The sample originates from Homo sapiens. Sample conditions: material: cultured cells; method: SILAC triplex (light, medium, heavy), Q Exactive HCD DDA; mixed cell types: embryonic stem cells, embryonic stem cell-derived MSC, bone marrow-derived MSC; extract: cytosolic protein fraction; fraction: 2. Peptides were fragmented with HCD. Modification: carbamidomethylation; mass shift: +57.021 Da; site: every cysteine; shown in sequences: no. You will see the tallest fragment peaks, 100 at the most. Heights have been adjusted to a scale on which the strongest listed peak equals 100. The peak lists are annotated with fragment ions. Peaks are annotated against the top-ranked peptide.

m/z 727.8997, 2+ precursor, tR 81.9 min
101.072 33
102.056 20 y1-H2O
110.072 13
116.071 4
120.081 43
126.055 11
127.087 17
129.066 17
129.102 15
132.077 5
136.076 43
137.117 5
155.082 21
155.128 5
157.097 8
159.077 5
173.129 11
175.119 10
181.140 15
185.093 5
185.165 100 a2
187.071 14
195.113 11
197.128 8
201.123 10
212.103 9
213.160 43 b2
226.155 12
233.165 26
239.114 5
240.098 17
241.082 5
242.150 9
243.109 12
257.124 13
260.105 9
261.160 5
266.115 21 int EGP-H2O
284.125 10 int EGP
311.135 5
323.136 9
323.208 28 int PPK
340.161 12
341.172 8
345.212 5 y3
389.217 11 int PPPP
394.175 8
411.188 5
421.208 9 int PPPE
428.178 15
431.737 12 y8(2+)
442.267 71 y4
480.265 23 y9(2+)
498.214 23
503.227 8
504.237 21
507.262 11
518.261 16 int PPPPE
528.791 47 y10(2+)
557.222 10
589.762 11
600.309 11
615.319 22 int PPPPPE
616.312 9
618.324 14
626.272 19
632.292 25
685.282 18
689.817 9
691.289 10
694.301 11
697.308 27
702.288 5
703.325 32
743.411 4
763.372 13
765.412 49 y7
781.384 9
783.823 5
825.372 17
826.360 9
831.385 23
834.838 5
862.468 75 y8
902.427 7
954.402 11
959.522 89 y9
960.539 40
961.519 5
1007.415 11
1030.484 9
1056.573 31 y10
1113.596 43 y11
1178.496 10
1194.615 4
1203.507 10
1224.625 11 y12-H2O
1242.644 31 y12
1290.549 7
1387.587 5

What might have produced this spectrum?
LVEGPPPPPEPPKT
Certainty: secure, 99%

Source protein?
Large ribosomal subunit protein uL22m (MRPL22, Q9NWU5), residues 172 to 185.